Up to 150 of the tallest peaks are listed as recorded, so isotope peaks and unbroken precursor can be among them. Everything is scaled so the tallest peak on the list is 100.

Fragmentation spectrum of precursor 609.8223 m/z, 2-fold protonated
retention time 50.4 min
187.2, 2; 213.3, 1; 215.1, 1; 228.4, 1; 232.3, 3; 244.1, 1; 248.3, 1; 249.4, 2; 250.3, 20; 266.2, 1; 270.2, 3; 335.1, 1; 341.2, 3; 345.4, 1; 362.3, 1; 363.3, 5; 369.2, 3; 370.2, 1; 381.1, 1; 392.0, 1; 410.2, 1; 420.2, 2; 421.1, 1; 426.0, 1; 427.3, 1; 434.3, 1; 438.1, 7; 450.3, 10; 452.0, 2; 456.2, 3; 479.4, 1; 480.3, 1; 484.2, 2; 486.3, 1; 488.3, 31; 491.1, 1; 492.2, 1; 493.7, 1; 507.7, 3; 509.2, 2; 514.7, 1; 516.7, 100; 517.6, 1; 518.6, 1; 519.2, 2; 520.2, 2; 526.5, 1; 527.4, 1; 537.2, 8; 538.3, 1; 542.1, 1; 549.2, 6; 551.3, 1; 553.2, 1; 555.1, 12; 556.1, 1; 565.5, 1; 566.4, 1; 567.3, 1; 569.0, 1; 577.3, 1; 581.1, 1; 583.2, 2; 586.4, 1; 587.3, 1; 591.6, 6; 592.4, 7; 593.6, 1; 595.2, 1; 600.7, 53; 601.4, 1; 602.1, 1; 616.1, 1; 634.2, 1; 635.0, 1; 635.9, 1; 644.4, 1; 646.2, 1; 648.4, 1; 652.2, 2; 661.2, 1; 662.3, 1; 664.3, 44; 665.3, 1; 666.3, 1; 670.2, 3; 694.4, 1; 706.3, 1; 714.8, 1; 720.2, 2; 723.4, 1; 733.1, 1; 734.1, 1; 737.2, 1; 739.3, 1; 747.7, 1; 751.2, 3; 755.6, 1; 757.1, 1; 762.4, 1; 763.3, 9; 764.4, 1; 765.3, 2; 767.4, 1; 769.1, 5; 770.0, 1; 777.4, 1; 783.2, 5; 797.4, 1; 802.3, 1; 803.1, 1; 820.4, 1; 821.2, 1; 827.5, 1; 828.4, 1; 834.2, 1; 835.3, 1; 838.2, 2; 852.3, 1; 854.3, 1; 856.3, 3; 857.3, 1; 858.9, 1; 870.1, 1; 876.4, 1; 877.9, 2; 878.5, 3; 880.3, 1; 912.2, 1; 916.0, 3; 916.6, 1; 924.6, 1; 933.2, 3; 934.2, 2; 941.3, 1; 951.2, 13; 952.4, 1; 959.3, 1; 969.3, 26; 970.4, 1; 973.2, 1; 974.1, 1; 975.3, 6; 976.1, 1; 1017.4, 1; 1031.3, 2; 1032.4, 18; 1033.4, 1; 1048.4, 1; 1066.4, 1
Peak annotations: y_2 at 250.3, b_4 at 341.2, y_3 at 363.3, b_5-H2O at 438.1, y_4 at 450.3, b_5 at 456.2, y_9²⁺ at 488.3, y_10²⁺ at 516.7, b_6-H2O at 537.2, b_6-H2O 13C at 538.3, y_5 at 549.2, b_6 at 555.1, b_6 13C at 556.1, precursor-H2O²⁺ at 600.7, b_7-H2O at 652.2, y_6 at 664.3, y_6 13C at 665.3, b_7 at 670.2, b_8-H2O at 751.2, y_7 at 763.3, y_7 13C at 764.4, b_8 at 769.1, b_8 13C at 770.0, b_9-H2O at 838.2, b_9 at 856.3, b_9 13C at 857.3, y_8 at 878.5, b_10-H2O at 951.2, b_10 at 969.3, b_10 13C at 970.4, y_10 at 1032.4, y_10 13C at 1033.4
Rank 1: GEGPDVDVSLPK(+6)
Match confidence: confident, 99%
Molecular formula: C46[13C]6H85N13O20
Calculated monoisotopic mass: 1217.6235 Da
Precursor mass error: +5.4 ppm
Share of listed intensity explained: 79%
Backbone bonds with an ion: 9 of 11
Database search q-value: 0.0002
From protein: AHNAK nucleoprotein (Ahnak, E9Q616)
Precursor neutral mass: 1217.630 Da

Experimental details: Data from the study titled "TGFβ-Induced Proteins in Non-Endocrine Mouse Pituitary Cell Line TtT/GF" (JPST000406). Derived from Mus musculus. Conditions of this sample: strain: TtT/GF; material: cultured cells; silac mix: vehicle (light) and SB431542 TGFβ receptor I inhibitor (heavy); fraction: fraction 1. Protease: trypsin. Which instrument? LTQ Orbitrap. Low-resolution MS/MS; allow 0.5 m/z on fragment masses.